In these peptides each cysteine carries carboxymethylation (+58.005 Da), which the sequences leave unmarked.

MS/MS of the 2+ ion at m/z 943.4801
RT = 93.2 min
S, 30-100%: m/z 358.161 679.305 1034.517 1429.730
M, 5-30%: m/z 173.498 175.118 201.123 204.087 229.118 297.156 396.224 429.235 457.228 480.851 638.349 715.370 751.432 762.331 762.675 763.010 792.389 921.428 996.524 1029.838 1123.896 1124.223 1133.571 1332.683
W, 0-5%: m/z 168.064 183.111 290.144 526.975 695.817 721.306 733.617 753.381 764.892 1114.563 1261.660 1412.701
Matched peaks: 175.118: y1; 290.144: y2; 679.305: y5; 792.389: y6; 921.428: y7; 1034.517: y8; 1133.571: y9; 1261.660: y10; 1332.683: y11; 1429.730: y12; 715.370: y12++; 764.892: y13++; 229.118: b2; 358.161: b3; 457.228: b4; 753.381: b7; 1412.701: y12-NH3; 201.123: a2; 429.235: a4; 297.156: internal PAQ; 396.224: internal VPAQ; 638.349: internal PAQVLE
Top hit: VEEVPAQVLELPYEDR (confidence 99%)
Modifications: none
Monoisotopic mass: 1884.9469 Da
Precursor mass error: -0.7 ppm
Intensity explained: 78%
Cleavages seen: 12 of 15
Residues whose order the peaks leave open: V1-E2, P12-E14

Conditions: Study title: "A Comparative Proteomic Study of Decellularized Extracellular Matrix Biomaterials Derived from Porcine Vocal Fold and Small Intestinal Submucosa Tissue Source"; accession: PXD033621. Organism of origin: Sus scrofa. Experimental condition: material: small intestinal submucosa; treatment: decellularized (commercial). Digestion was done with trypsin. Instrument used: Orbitrap Fusion.